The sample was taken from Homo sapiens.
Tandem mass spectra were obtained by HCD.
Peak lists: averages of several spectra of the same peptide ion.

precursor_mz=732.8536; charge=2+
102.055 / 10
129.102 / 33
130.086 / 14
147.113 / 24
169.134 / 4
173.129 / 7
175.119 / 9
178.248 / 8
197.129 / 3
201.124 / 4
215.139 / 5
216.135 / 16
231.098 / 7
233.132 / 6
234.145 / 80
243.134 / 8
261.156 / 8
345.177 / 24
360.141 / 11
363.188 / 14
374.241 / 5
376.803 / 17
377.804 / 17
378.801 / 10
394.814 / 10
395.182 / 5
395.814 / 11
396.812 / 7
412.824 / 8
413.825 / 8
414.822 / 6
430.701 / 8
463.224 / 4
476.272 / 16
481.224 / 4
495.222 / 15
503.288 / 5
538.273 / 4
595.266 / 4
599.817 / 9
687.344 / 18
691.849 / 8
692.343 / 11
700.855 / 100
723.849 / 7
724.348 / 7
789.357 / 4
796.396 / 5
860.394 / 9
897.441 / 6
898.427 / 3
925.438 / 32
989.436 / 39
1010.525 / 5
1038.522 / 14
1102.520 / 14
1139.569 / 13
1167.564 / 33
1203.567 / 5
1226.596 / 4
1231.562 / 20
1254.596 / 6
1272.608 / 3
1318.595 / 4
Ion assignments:
  147.113 y1 +K
  234.145 y2 +S
  363.188 y3 +E
  476.272 y4 +L
  538.273 y9^2
  789.357 b6
  395.182 b6^2
  860.394 b7 +A
  430.701 b7^2
  989.436 b8 +E
  495.222 b8^2
  1102.520 b9 +L
  1231.562 b10 +E
  1318.595 b11 +S
  129.102 y1-H2O
  130.086 y1-NH3
  216.135 y2-H2O
  345.177 y3-H2O
  197.129 b2-CH4SO
  796.396 b7-CH4SO
  925.438 b8-CH4SO
  1038.522 b9-CH4SO
  1167.564 b10-CH4SO
  1254.596 b11-CH4SO
  233.132 a2
  1203.567 a10
  700.855 parent-CH4SO^2
  723.849 parent-H2O^2
  724.348 parent-NH3^2
  102.055 Imm-E
Best match: M[Oxidation]LERENAELESK (99%)
Modified residues: oxidation on M1; Formula: C59H101N17O24S; Organism: Homo sapiens